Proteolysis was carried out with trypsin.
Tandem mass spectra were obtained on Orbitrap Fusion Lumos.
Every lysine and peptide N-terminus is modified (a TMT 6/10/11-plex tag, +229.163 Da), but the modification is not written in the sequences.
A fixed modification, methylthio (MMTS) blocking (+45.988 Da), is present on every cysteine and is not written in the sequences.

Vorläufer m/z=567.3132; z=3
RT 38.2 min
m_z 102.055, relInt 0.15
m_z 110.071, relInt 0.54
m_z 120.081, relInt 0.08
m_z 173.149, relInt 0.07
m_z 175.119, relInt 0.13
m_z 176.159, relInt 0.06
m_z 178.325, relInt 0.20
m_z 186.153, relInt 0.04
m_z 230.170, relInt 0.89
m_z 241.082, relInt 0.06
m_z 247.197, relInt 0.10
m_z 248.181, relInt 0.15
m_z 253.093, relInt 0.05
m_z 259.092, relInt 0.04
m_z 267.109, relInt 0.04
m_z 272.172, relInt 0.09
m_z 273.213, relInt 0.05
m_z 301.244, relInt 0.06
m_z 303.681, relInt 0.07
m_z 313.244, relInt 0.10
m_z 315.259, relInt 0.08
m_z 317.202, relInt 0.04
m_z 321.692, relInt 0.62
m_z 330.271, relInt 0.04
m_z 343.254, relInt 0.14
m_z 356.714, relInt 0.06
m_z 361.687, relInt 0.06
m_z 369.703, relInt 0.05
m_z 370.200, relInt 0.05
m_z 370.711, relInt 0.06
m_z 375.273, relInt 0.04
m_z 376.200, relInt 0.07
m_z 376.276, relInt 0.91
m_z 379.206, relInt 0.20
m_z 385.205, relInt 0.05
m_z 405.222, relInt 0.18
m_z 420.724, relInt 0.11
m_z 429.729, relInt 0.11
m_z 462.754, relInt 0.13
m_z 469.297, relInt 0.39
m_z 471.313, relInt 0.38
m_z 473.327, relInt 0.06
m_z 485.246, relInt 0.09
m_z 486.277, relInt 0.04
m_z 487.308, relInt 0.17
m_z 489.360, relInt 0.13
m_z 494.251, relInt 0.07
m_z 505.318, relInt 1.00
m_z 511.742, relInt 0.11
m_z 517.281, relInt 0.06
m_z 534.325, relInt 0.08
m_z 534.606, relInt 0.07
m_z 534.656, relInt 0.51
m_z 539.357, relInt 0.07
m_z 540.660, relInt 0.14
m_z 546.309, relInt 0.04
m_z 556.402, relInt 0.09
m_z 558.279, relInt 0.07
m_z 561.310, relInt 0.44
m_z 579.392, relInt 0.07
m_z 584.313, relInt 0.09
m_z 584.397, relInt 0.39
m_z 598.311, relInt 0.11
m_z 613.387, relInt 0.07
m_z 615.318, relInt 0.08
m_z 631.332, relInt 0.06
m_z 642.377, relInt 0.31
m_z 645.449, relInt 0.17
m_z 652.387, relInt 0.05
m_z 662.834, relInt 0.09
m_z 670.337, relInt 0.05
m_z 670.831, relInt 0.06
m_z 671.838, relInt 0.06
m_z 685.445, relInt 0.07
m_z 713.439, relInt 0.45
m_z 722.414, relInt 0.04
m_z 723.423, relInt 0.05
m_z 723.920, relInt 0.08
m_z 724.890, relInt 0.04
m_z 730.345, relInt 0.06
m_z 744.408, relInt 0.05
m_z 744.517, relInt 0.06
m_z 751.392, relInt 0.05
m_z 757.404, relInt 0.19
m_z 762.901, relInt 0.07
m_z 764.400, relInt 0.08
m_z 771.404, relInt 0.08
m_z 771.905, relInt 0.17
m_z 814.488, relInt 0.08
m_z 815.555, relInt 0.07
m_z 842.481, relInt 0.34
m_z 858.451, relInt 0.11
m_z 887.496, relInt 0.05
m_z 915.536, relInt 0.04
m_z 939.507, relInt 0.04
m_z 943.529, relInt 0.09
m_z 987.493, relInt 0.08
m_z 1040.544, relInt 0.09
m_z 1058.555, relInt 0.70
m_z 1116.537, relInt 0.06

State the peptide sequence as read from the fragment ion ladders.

Given a precursor m/z of 567.3132 and a charge of 3+, the neutral mass equals 1698.918 Da.

y fragments, read from the C-terminus, starting with one water and one proton (19.018):
y1 376.276: +357.258 = K(+229.16)
y2 505.318: +129.042 = possibly E
y3 642.377: +137.059 = H
y4 757.404: +115.027 = D
y5 858.451: +101.047 = T
y6 987.493: +129.042 = E
y7 1116.537: +129.044 = E
Taking the last y ion from MH+ leaves 583.39 = an unread stretch

b ladder as read from the N-terminus, with a proton (1.007) as the base:
b1 343.254: +342.247 = L/I with the terminal +229.16
b2 471.313: +128.059 = Q
b3 584.397: +113.084 = L/I
b4 713.439: +129.042 = E
b5 842.481: +129.042 = E
b6 943.529: +101.048 = T
b7 1058.555: +115.026 = D
MH+ minus water minus the last b ion: 623.36 = an unread stretch

Combined: LQLEETDH{129.042}K. These steps give only the mass of each gap. L = Leu or Ile.

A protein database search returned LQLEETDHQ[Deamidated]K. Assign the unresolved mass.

Q[Deamidated] weighs 129.043, for the gap of 129.042.
The peptide's calculated mass is 1698.919 Da.

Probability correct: 0.99
Fragment ions: y2 = 505.318, y1 = 376.276, cleaved tag = 230.170, b7 = 1058.555, y3++ = 321.692, Imm-H = 110.071, b4 = 713.439, precursor-H2O+++ = 561.310, b3 = 584.397, b2 = 471.313, b5 = 842.481, y3 = 642.377, y4++ = 379.206, y4 = 757.404, y2-H2O = 487.308, Imm-E = 102.055, b1 = 343.254, b8++ = 598.311, y5++ = 429.729, y5-H2O++ = 420.724, y5 = 858.451, b9++ = 662.834, b6 = 943.529, y6-H2O++ = 485.246, b7-H2O = 1040.544, a3 = 556.402, y6 = 987.493, a1 = 315.259, a5 = 814.488, y8++ = 615.318, a4 = 685.445, y6++ = 494.251, y7 = 1116.537, y9-NH3++ = 670.831, internal-EE-H2O = 241.082, y9-H2O++ = 670.337, y4-H2O++ = 370.200, internal-DH = 253.093, internal-EE = 259.092, a6 = 915.536, internal-HQ[Deamidated] = 267.109